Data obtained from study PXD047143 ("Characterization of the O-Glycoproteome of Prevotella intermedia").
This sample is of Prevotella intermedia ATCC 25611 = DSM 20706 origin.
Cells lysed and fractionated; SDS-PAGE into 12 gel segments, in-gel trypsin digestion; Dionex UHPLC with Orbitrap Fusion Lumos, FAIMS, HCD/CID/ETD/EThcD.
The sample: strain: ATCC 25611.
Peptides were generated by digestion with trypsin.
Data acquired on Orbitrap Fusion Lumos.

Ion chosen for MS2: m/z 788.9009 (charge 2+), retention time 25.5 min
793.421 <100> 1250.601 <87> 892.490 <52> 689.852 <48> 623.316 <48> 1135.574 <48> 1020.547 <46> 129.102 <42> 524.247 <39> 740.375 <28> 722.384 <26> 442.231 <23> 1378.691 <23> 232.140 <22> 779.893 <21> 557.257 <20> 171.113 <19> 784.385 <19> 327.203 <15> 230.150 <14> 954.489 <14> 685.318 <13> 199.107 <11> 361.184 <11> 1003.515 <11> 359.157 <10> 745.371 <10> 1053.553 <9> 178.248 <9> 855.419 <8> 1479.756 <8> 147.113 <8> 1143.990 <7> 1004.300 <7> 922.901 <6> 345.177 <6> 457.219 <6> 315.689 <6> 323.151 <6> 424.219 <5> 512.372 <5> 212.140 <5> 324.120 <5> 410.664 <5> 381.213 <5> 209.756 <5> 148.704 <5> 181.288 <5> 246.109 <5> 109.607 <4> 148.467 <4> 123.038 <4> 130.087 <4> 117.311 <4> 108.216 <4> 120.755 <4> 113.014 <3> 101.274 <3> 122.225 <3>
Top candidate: PTKDDQVAVVYEGR
Match confidence: 0.99
Alternatives: -
Mass error: -1.3 ppm
Intensity explained: 82%
Bonds covered: 12 of 13
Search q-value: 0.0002
Observed mass: 1575.787 Da
Order not fixed by the main ion series: G13-R14
Identified fragments: {"793.421": "y7", "1250.601": "y11", "892.490": "y8", "689.852": "y12^2", "623.316": "y5", "1135.574": "y10", "1020.547": "y9", "524.247": "y4", "740.375": "y13^2", "722.384": "y6", "442.231": "b4", "1378.691": "y12", "232.140": "y2", "779.893": "precursor-18^2", "557.257": "b5", "171.113": "a2", "784.385": "b7", "327.203": "b3", "230.150": "TK internal", "954.489": "b9", "685.318": "b6", "199.107": "b2", "361.184": "y3", "1003.515": "y9-17", "359.157": "KDD internal", "1053.553": "b10", "855.419": "b8", "1479.756": "y13", "345.177": "TKD internal", "424.219": "b4-18", "212.140": "TK-18 internal"}